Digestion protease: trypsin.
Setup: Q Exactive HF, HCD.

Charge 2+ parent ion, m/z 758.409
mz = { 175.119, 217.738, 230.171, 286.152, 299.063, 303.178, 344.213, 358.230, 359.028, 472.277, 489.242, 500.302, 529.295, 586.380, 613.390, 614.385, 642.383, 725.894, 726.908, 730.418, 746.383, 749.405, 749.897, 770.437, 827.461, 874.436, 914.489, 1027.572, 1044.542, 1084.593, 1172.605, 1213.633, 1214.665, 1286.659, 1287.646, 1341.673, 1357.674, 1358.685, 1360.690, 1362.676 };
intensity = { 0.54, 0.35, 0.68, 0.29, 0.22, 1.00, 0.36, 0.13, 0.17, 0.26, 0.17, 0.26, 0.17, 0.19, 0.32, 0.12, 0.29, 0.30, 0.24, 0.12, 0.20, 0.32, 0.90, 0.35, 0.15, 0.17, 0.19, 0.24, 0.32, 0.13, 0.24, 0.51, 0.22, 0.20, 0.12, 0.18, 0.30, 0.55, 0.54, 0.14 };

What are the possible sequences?
(tmt)-NQGLQGSLGEQR [almost certain]

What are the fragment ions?
175.119 -> y1; 230.171 -> cleaved tag; 286.152 -> y2-NH3; 303.178 -> y2; 344.213 -> b1; 472.277 -> b2; 489.242 -> y4; 529.295 -> b3; 614.385 -> a4; 642.383 -> b4; 746.383 -> y7; 749.405 -> prec-H2O++; 749.897 -> prec-NH3++; 770.437 -> b5; 827.461 -> b6; 874.436 -> y8; 914.489 -> b7; 1027.572 -> b8; 1044.542 -> y10; 1084.593 -> b9; 1172.605 -> y11; 1213.633 -> b10

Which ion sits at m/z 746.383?
At m/z 746.383 the ion is y7, which denotes the last 7 residues (GSLGEQR), charge 1+.